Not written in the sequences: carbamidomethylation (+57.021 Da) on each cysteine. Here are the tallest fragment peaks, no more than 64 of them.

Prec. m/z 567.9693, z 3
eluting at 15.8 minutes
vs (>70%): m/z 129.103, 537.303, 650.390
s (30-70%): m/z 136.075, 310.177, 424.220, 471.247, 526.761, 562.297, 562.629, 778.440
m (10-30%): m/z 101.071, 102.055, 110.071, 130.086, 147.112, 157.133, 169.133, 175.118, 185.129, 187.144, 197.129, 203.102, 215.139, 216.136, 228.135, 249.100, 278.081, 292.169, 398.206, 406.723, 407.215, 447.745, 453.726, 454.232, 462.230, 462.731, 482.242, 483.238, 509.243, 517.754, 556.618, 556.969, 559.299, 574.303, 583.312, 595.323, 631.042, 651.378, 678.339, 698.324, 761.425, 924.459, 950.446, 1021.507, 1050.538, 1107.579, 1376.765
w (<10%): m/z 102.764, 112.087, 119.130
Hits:
1) SKQ[Deamidated]HLGGSQQLLNYK | 0.95
Chemical formula: C74H120N22O24
Theoretical neutral mass: 1700.8846 Da
Precursor mass error: +0.9 ppm
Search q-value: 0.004
From protein: Semenogelin-2 (SEMG2, Q02383)
Residues: 96-110
Species: Homo sapiens
Neutral mass: 1700.886 Da
Residues the ladder does not order: S1-K2, Q3-H4, G7-Q9
Ion assignments: 147.112 -> y1, 310.177 -> y2, 424.220 -> y3, 537.303 -> y4, 650.390 -> y5, 778.440 -> y6, 1050.538 -> y9, 1107.579 -> y10, 216.136 -> b2, 482.242 -> b4, 595.323 -> b5, 924.459 -> b9, 462.731 -> b9++, 526.761 -> b10++, 583.312 -> b11++, 129.103 -> y1-H2O, 130.086 -> y1-NH3, 761.425 -> y6-NH3, 453.726 -> b9-H2O++, 517.754 -> b10-H2O++, 574.303 -> b11-H2O++, 562.297 -> p-NH3+++, 228.135 -> int LN, 101.071 -> immonium Q, 110.071 -> immonium H, 136.075 -> immonium Y, 562.629 -> p-NH3+++ 13C

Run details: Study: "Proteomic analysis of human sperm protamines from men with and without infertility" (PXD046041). Species of origin: Homo sapiens. The sample: material: sperm; extract: acid-extracted protamines, gel bands of protamine 1 and 2. The protease here was trypsin. These spectra were measured on Orbitrap Fusion Lumos.